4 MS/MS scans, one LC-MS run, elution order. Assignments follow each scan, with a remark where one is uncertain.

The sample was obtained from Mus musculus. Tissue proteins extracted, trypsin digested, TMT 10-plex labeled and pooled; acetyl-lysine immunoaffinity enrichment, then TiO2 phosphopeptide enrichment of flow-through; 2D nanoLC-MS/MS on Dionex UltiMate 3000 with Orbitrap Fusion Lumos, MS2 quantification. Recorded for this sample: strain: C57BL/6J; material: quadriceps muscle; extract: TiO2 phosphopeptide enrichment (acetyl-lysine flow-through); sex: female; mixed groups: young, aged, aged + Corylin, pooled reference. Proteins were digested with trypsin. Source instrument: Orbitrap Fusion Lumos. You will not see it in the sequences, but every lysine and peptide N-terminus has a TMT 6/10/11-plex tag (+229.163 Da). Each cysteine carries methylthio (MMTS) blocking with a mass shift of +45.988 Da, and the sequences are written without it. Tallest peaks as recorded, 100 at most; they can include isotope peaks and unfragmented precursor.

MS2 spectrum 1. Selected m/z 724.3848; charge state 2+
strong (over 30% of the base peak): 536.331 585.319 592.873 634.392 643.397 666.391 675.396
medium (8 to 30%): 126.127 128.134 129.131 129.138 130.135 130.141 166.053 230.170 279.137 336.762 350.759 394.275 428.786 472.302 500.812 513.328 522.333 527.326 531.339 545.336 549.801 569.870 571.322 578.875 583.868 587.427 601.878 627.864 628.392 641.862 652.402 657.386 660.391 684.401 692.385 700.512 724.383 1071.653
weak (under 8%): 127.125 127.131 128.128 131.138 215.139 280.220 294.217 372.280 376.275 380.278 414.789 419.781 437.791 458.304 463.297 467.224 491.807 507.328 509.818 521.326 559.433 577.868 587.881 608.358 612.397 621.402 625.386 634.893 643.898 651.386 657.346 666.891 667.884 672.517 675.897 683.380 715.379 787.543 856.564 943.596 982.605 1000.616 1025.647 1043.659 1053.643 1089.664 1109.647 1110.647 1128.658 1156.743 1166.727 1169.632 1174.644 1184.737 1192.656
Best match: KISS[+79.9663]SGALM[+15.9949] (prob. 80%); else KISSS[+79.9663]GALM[+15.9949] (prob. 20%)
Positional isomers that this scan does not fully resolve.
Peaks accounted for under the best match: 126.127 = reporter | 127.125 = reporter | 127.131 = reporter | 128.128 = reporter | 128.134 = reporter | 129.131 = reporter | 129.138 = reporter | 130.135 = reporter | 130.141 = reporter | 131.138 = reporter | 166.053 = y1 | 215.139 = y2-CH4SO | 230.170 = intact tag | 279.137 = y2 | 428.786 = b4-H3PO4++ | 472.302 = b5-H3PO4++ | 500.812 = b6-H3PO4++ | 536.331 = b7-H3PO4++ | 549.801 = b6++ | 559.433 = a1 | 585.319 = b7++ | 587.427 = b1 | 592.873 = b8-H3PO4++ | 641.862 = b8++ | 672.517 = a2 | 675.396 = parent-H3PO4++ | 675.897 = parent-H3PO4++ iso1 | 692.385 = parent-CH4SO++ | 700.512 = b2 | 715.379 = parent-H2O++ | 724.383 = parent++ | 787.543 = b3 | 856.564 = b4-H3PO4 | 943.596 = b5-H3PO4 | 1000.616 = b6-H3PO4 | 1071.653 = b7-H3PO4 | 1169.632 = b7 | 1184.737 = b8-H3PO4

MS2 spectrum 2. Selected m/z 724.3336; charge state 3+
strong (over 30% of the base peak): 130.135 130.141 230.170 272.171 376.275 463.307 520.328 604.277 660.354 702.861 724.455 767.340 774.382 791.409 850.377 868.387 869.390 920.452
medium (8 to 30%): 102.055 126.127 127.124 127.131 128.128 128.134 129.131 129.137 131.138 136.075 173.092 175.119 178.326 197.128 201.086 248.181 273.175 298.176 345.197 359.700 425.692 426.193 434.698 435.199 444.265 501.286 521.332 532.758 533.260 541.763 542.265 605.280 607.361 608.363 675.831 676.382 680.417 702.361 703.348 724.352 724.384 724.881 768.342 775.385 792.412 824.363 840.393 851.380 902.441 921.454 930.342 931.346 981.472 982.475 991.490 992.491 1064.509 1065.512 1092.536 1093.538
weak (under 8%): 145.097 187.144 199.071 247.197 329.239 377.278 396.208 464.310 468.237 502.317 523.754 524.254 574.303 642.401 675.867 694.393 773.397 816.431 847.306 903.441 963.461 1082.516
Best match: DSGDYTITAEN[+0.9840]S[+79.9663]SGSK (prob. 90%)
Calculated monoisotopic mass: 2169.9720 Da | Precursor error: +3.2 ppm | Explained intensity: 62%
Peaks accounted for: 102.055 = Imm-E | 126.127 = reporter | 127.124 = reporter | 127.131 = reporter | 128.128 = reporter | 128.134 = reporter | 129.131 = reporter | 129.137 = reporter | 130.135 = reporter | 130.141 = reporter | 131.138 = reporter | 136.075 = Imm-Y | 145.097 = int(TA-CO) | 173.092 = int(TA) | 201.086 = int(AE) | 230.170 = intact tag | 345.197 = b1 | 376.275 = y1 | 377.278 = y1 iso1 | 396.208 = y6-H3PO4++ | 463.307 = y2 | 464.310 = y2 iso1 | 502.317 = y3-H2O | 520.328 = y3 | 521.332 = y3 iso1 | 604.277 = b4 | 605.280 = b4 iso1 | 607.361 = y4 | 608.363 = y4 iso1 | 676.382 = y5-H3PO4 | 767.340 = b5 | 768.342 = b5 iso1 | 791.409 = y6-H3PO4 | 792.412 = y6-H3PO4 iso1 | 840.393 = a6 | 850.377 = b6-H2O | 851.380 = b6-H2O iso1 | 868.387 = b6 | 869.390 = b6 iso1 | 920.452 = y7-H3PO4 | 921.454 = y7-H3PO4 iso1 | 963.461 = b7-H2O | 981.472 = b7 | 982.475 = b7 iso1 | 991.490 = y8-H3PO4 | 992.491 = y8-H3PO4 iso1 | 1064.509 = b8-H2O | 1065.512 = b8-H2O iso1 | 1082.516 = b8 | 1092.536 = y9-H3PO4 | 1093.538 = y9-H3PO4 iso1

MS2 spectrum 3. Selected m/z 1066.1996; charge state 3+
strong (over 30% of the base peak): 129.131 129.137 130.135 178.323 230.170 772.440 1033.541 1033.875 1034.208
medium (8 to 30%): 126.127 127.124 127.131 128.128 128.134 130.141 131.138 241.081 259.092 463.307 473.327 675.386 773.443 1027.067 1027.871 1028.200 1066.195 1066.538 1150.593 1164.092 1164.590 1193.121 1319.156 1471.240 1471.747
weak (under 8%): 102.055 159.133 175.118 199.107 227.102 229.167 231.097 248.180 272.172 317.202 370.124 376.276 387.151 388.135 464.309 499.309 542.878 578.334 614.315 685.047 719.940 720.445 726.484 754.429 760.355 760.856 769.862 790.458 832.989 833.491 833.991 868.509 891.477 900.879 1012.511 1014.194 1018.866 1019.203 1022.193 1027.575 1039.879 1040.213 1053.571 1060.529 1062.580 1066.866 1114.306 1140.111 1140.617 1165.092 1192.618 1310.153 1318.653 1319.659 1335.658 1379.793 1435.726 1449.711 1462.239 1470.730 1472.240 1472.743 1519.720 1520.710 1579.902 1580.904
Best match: SLS[+79.9663]TDTSRQ[+0.9840]ESDTVSYKPPDSK (prob. 90%)
Calculated monoisotopic mass: 3195.5793 Da | Precursor error: -0.7 ppm | Explained intensity: 65%
Peaks accounted for: 102.055 = Imm-E | 126.127 = reporter | 127.124 = reporter | 127.131 = reporter | 128.128 = reporter | 128.134 = reporter | 129.131 = reporter | 129.137 = reporter | 130.135 = reporter | 130.141 = reporter | 131.138 = reporter | 230.170 = intact tag | 317.202 = b1 | 376.276 = y1 | 463.307 = y2 | 464.309 = y2 iso1 | 499.309 = b3-H3PO4 | 578.334 = y3 | 675.386 = y4 | 754.429 = y5-H2O | 760.355 = b12-H3PO4++ | 760.856 = b12-H3PO4++ iso1 | 772.440 = y5 | 773.443 = y5 iso1 | 790.458 = y10++ | 1033.541 = parent-H3PO4+++ | 1033.875 = parent-H3PO4+++ iso1 | 1034.208 = parent-H3PO4+++ iso2 | 1060.529 = parent-NH3+++ | 1066.195 = parent+++ | 1066.538 = parent+++ iso1 | 1066.866 = parent+++ iso2 | 1164.092 = b17-H3PO4++ | 1164.590 = b17-H3PO4++ iso1 | 1165.092 = b17-H3PO4++ iso2 | 1192.618 = y17++ | 1193.121 = y17++ iso1 | 1318.653 = b20-H3PO4++ | 1319.156 = b20-H3PO4++ iso1 | 1319.659 = b20-H3PO4++ iso2 | 1379.793 = y8 | 1579.902 = y10 | 1580.904 = y10 iso1

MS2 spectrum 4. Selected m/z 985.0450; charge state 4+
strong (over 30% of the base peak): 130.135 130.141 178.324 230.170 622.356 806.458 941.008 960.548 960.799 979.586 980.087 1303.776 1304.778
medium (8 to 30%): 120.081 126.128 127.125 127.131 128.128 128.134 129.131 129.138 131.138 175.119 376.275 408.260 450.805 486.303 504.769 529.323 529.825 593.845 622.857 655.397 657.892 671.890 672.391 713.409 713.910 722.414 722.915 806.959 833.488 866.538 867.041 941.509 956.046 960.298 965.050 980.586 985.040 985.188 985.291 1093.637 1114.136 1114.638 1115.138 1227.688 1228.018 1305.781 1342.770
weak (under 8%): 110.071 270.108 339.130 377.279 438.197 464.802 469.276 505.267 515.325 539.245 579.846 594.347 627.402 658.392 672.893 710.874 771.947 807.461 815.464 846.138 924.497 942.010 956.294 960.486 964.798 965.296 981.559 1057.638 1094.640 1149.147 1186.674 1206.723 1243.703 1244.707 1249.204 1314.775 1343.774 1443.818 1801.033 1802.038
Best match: NKNLEEGVTVS[+79.9663]PGDPEAKPLIFTFVPTLR isolated at M+1 (prob. 99%)
Calculated monoisotopic mass: 3935.1418 Da | Explained intensity: 81%
Peaks accounted for: 120.081 = Imm-F | 126.128 = reporter | 127.125 = reporter | 127.131 = reporter | 128.128 = reporter | 128.134 = reporter | 129.131 = reporter | 129.138 = reporter | 130.135 = reporter | 130.141 = reporter | 131.138 = reporter | 175.119 = y1 | 230.170 = intact tag | 270.108 = int(PGD) | 408.260 = b3++ | 464.802 = b4++ | 469.276 = y4-NH3 | 486.303 = y4 | 529.323 = b5++ | 529.825 = b5++ iso1 | 593.845 = b6++ | 594.347 = b6++ iso1 | 622.356 = b7++ | 622.857 = b7++ iso1 | 655.397 = int(PEAK) | 671.890 = b8++ | 672.391 = b8++ iso1 | 672.893 = b8++ iso2 | 713.409 = b9-H2O++ | 713.910 = b9-H2O++ iso1 | 722.414 = b9++ | 722.915 = b9++ iso1 | 771.947 = b10++ | 806.458 = b11-H3PO4++ | 806.959 = b11-H3PO4++ iso1 | 807.461 = b11-H3PO4++ iso2 | 833.488 = y7 | 866.538 = y13++ | 867.041 = y13++ iso1 | 941.008 = b14-H3PO4++ | 941.509 = b14-H3PO4++ iso1 | 942.010 = b14-H3PO4++ iso2 | 960.298 = parent-H3PO4++++ | 960.548 = parent-H3PO4++++ iso1 | 960.799 = parent-H3PO4++++ iso2 | 979.586 = y15++ | 980.087 = y15++ iso1 | 980.586 = y15++ iso2 | 1057.638 = b5 | 1093.637 = y9 | 1094.640 = y9 iso1 | 1114.136 = y18++ | 1114.638 = y18++ iso1 | 1115.138 = y18++ iso2 | 1186.674 = b6 | 1206.723 = y10 | 1243.703 = b7 | 1244.707 = b7 iso1 | 1303.776 = y11 | 1304.778 = y11 iso1 | 1305.781 = y11 iso2 | 1314.775 = a8 | 1342.770 = b8 | 1343.774 = b8 iso1 | 1443.818 = b9